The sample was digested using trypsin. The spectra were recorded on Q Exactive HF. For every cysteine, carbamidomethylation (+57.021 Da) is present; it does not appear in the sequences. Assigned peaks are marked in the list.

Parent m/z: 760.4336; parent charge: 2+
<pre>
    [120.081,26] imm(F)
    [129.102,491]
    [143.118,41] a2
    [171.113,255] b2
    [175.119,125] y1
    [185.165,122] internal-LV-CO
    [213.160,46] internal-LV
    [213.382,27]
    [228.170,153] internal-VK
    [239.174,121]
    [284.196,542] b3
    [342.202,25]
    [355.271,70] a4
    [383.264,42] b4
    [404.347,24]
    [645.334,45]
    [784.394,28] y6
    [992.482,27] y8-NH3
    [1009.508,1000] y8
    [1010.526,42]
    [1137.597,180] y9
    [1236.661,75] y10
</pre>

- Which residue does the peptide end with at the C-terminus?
  Arginine, symbol R.

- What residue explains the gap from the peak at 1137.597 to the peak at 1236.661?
  That is a gap of 99.064, so it matches valine (V) (residue mass 99.068).

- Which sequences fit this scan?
  VALVKPQVSFFER - 0.95

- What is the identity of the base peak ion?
  m/z 1009.508: y8, the last 8 residues (PQVSFFER), charge 1+.

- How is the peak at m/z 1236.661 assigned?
  That peak, m/z 1236.661, is y10: the last 10 residues (VKPQVSFFER), charge 1+.

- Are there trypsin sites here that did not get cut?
  No.